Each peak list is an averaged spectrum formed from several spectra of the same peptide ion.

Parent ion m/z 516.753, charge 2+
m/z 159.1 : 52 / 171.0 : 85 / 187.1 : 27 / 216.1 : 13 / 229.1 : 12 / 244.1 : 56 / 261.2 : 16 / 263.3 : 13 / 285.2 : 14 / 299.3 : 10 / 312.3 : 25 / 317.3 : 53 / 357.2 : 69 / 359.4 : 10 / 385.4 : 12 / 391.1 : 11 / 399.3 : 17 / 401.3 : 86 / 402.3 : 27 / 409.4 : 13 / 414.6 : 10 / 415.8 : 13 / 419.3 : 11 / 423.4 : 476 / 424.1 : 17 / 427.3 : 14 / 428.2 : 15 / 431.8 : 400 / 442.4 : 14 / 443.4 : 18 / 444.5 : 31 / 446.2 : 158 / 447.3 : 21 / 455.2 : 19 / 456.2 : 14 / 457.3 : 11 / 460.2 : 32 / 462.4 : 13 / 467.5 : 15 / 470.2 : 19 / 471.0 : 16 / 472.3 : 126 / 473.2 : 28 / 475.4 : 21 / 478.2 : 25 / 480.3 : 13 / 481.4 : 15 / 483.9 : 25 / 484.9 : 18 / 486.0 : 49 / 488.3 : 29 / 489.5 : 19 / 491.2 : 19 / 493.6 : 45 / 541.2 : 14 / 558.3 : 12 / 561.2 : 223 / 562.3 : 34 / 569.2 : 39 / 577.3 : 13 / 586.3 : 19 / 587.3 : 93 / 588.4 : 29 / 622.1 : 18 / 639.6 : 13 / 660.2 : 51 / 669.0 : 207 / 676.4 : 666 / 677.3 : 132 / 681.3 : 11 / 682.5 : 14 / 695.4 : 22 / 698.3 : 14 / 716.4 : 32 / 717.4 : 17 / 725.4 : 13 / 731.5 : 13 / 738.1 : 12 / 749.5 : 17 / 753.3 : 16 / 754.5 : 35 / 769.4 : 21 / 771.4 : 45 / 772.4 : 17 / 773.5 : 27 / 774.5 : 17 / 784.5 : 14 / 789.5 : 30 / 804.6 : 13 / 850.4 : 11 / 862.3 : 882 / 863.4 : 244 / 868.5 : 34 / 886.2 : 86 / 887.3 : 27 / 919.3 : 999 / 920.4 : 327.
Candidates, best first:
* IGWDDEGIK [secure, 99%]
Modified residues: none; Formula: C46H69N11O16; Calculated monoisotopic mass: 1031.4924 Da; Explained intensity: 70%; Residues the ladder does not order: G7-I8
Ion assignments: 159.1 Imm-W, 171.0 b2, 317.3 y3, 357.2 b3, 431.8 y7++, 446.2 y4, 447.3 y4 13C, 460.2 y8++, 472.3 b4, 473.2 b4 13C, 561.2 y5, 562.3 y5 13C, 569.2 b5-H2O, 587.3 b5, 588.4 b5 13C, 676.4 y6, 677.3 y6 13C, 716.4 b6, 717.4 b6 13C, 862.3 y7, 863.4 y7 13C, 886.2 b8, 887.3 b8 13C, 919.3 y8, 920.4 y8 13C

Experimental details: The sample is from Schizosaccharomyces pombe. Fragmentation technique: CID. Fragment masses are of low resolution, good to about 0.5 m/z.